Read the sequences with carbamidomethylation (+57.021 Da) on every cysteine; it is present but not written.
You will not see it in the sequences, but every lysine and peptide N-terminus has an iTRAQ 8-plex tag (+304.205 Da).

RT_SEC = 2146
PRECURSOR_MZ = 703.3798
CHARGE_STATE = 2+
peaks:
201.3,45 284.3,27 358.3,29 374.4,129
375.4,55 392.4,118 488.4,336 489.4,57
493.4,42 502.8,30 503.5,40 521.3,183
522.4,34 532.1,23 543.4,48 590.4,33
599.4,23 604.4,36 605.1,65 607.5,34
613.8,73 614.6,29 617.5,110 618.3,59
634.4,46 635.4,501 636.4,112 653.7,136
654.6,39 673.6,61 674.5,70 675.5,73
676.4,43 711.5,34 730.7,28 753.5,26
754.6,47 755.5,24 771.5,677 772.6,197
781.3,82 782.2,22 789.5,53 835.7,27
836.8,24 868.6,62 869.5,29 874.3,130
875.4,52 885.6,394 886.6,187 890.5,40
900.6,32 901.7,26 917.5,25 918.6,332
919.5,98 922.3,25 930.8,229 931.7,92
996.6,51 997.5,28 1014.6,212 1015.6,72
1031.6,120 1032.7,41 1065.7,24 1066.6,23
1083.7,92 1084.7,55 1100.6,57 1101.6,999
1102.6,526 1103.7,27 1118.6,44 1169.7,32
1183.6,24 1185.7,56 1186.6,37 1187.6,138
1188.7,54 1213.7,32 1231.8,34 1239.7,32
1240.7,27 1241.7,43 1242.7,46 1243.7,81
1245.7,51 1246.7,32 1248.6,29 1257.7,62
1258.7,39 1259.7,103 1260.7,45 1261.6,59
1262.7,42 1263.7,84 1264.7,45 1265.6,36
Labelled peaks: y3+ +SLR at 375.4; y4+ +I at 488.4; y5+ +E at 617.5; y6+ +G at 674.5; y7+ +P at 771.5; y8+ +N at 885.6; y9+ +E at 1014.6; b1+ +S at 392.4; b2+ +E at 521.3; b3+ +N at 635.4; b5+ +PG at 789.5; b6+ +E at 918.6; b7+ +I at 1031.6; b8+ +S at 1118.6; b9+ +L at 1231.8; y3-NH3+ at 358.3; y5-H2O+ at 599.4; y7-H2O+ at 753.5; y8-NH3+ at 868.6; y9-H2O+ at 996.6; b6-H2O+ at 900.6; b8-H2O+ at 1100.6; b8-NH3+ at 1101.6; b9-H2O+ at 1213.7; a2+ at 493.4; a3+ at 607.5; y4+ isotope at 489.4; b2+ isotope at 522.4; b3+ isotope at 636.4; y7+ isotope at 772.6; y8-NH3+ isotope at 869.5; y8+ isotope at 886.6; b6+ isotope at 919.5; y9+ isotope at 1015.6; b7+ isotope at 1032.7; b8-NH3+ isotope at 1102.6
Ranked matches:
1. SENPGEISLR, high, 99%
Modified residues: only the fixed ones
Mass error: -4.6 ppm
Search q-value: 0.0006

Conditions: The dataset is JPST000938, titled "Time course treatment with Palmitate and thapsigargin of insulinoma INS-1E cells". Taxon: Rattus rattus. Conditions of this sample: material: INS-1E insulinoma cells; strain: INS-1E. Enzymatic digestion was performed using trypsin. Instrument = LTQ Orbitrap Velos; fragmentation = CID. The fragment scans are low resolution (about ±0.5 m/z).